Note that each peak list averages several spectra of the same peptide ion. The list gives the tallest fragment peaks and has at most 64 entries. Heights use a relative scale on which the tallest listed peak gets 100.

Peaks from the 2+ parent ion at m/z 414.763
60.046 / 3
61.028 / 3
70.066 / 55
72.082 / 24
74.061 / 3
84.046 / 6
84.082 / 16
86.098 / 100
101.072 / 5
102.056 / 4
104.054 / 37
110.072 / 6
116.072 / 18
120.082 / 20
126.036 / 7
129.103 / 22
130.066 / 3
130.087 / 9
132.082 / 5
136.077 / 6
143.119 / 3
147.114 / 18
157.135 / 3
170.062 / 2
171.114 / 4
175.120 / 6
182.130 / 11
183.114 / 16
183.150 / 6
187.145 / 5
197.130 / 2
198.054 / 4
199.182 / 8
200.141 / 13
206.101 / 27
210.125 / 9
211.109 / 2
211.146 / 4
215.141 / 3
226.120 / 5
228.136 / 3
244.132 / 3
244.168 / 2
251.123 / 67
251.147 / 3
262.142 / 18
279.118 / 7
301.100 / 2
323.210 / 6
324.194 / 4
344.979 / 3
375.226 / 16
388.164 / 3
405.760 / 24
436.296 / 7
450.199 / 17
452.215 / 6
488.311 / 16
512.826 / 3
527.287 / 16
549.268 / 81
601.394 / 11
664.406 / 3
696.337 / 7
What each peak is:
147.11: y1 +K
262.14: y2 +D
375.23: y3 +L
488.31: y4 +L
601.39: y5 +I
228.14: b2 +QV
129.10: y1-H2O
130.09: y1-NH3
244.13: y2-H2O
210.13: b2-H2O
211.11: b2-NH3
323.21: b3-H2O
324.19: b3-NH3
436.30: b4-H2O
664.41: b6-H2O
101.07: a1
200.14: a2
405.76: prec-H2O++
72.08: immonium V
84.05: immonium Q-NH3
84.08: immonium K-NH3
86.10: immonium L/I
Match: QVILLDK
Assignment confidence: 99%
Formula: C38H69N9O11; Theoretical neutral mass: 827.5117 Da; Intensity explained: 40%; Source protein: Large ribosomal subunit protein bL9 (rplI, P0A7R1); Protein positions: 2-8; Organism: Escherichia coli; Residues the ladder does not order: Q1-V2

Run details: Species: Escherichia coli. Peptides were fragmented with HCD.